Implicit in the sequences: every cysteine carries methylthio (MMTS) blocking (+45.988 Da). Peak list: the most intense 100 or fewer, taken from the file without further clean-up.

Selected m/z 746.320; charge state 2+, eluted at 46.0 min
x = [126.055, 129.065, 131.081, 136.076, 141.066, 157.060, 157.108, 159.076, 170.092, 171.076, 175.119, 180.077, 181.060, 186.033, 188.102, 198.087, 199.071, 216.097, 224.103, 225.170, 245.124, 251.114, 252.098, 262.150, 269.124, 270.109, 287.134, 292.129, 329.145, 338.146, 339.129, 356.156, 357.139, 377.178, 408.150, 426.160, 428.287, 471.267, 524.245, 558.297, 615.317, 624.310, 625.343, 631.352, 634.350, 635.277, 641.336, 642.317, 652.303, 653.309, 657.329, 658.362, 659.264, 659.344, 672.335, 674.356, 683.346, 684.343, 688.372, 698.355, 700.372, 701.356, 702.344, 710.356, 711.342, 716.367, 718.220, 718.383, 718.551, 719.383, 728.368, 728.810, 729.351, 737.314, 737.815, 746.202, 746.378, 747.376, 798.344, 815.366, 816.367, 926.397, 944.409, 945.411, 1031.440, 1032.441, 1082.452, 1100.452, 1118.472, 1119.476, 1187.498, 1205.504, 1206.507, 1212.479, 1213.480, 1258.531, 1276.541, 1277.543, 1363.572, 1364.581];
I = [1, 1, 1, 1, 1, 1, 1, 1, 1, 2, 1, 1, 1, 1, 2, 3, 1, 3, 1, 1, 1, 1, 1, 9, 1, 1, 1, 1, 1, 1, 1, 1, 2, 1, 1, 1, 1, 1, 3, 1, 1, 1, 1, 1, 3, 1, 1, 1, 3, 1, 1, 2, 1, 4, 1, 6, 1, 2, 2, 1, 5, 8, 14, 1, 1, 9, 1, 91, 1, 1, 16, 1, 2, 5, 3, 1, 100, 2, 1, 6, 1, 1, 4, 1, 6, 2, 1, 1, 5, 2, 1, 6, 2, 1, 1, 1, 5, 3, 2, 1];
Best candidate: QSASSSEYQFDSR - secure
Formula: C61H90N18O26 | Calculated monoisotopic mass: 1490.6274 Da | Taxon: Marchantia polymorpha | Observed mass: 1490.625 Da | Termini: one end was not made by the enzyme
Identified fragments:
262.15  y2
1031.44  y8
1205.50  y10
815.37  y6
1118.47  y9
737.31  p-H2O^2+
1276.54  y11
944.41  y7
737.82  p-H2O^2+ 13C
652.30  y5
524.25  y4
198.09  b2-H2O
216.10  b2
1277.54  y11 13C
1206.51  y10 13C
1363.57  y12
1119.48  y9 13C
357.14  b4-NH3
1032.44  y8 13C
188.10  a2
269.12  b3-H2O
816.37  y6 13C
287.13  b3
175.12  y1
377.18  y3
1212.48  b11-H2O
199.07  b2-NH3
270.11  b3-NH3
1364.58  y12 13C
945.41  y7 13C
1213.48  b11-H2O 13C
356.16  b4-H2O
635.28  y5-NH3
157.11  y1-H2O
659.26  b7-H2O
136.08  immonium Y
653.31  y5 13C
245.12  y2-NH3
926.40  y7-H2O
1187.50  y10-H2O
798.34  y6-NH3
1258.53  y11-H2O

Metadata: The sample was taken from Marchantia polymorpha. The proteins underwent trypsin digestion. Mass spectrometer Orbitrap Exploris 480, fragmentation HCD.